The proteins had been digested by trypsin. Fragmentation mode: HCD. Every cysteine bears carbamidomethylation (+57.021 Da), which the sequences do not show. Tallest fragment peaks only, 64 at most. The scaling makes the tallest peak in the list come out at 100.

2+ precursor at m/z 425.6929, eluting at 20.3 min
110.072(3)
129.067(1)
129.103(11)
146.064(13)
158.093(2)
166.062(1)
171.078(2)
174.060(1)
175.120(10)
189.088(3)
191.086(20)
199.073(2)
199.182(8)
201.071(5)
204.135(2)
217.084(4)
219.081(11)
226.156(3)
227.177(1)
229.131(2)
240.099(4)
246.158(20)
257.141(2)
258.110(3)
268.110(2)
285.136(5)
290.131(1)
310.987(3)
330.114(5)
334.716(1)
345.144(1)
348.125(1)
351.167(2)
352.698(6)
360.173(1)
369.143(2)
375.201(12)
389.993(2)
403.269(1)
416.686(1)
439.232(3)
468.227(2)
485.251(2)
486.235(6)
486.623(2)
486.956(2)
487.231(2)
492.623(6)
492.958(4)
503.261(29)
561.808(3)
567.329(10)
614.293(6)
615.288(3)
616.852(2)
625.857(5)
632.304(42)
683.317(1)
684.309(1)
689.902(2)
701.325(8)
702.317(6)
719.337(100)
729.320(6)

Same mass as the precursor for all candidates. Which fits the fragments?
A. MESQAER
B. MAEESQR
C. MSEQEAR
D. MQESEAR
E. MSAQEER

Option C, MSEQEAR. Matched b and y ions per candidate: 6 for A, 3 for B, 9 for C, 5 for D and 5 for E.

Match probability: 0.99
Peak annotations:
175.120	y1
246.158	y2
375.201	y3
503.261	y4
632.304	y5
719.337	y6
360.173	y6 2+
219.081	b2
348.125	b3
158.093	y1-NH3
229.131	y2-NH3
485.251	y4-H2O
486.235	y4-NH3
614.293	y5-H2O
701.325	y6-H2O
351.167	y6-H2O 2+
201.071	b2-H2O
330.114	b3-H2O
191.086	a2
416.686	prec-H2O 2+
189.088	internal-SE-CO
199.073	internal-SE-H2O
217.084	internal-SE
240.099	internal-EQ-H2O
258.110	internal-EQ
345.144	internal-SEQ